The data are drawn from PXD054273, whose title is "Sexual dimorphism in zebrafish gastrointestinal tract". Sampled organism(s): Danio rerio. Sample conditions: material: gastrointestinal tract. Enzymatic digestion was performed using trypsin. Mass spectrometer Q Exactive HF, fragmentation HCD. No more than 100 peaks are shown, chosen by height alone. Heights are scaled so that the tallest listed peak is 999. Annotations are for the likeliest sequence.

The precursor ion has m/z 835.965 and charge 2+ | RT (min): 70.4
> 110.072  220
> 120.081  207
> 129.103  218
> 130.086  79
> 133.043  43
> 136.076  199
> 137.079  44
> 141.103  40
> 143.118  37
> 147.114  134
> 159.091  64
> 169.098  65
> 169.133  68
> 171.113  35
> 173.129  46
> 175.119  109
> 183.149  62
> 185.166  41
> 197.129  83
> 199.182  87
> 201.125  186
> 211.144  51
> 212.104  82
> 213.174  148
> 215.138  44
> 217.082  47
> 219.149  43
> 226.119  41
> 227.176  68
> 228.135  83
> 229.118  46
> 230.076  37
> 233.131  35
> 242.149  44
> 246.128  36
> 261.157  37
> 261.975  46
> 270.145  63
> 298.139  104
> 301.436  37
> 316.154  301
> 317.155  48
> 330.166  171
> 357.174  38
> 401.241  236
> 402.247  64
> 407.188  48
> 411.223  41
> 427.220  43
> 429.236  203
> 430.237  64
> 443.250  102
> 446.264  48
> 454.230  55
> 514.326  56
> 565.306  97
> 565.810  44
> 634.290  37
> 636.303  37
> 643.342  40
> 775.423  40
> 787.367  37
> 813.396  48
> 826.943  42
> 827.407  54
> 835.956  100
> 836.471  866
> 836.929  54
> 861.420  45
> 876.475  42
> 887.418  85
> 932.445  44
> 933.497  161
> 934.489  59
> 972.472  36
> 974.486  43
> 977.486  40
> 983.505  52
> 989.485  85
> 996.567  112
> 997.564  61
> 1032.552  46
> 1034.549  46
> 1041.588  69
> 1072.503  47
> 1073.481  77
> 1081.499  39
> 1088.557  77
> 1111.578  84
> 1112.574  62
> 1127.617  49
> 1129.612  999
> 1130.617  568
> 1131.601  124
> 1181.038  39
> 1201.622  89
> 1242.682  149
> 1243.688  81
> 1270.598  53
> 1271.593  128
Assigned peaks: 147.11 y1 +K, 446.26 y4 +EGL, 775.42 y7 +SLE, 876.48 y8 +T, 933.50 y9 +G, 1032.55 y10 +V, 1129.61 y11 +P, 565.31 y11²⁺, 1242.68 y12 +L, 201.13 b2 +VT, 316.15 b3 +D, 429.24 b4 +I, 129.10 y1-H2O, 130.09 y1-NH3, 298.14 b3-H2O, 411.22 b4-H2O, 173.13 a2, 401.24 a4, 330.17 internal TDI, 443.25 internal TDIL, 317.16 b3 iso1, 402.25 a4 iso1, 430.24 b4 iso1, 565.81 y11²⁺ iso1, 1130.62 y11 iso1, 1243.69 y12 iso1
Likeliest peptide: VTDILPVGTSLEEGLK 99%
Chemical formula: C74H127N17O26
Cleavages seen: 10 of 15
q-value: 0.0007
Protein: 3'-5' exoribonuclease HELZ2 (helz2b, A0A8N7URF7)
Position in protein: 1211-1226
Organism: Danio rerio
Measured neutral mass: 1669.915 Da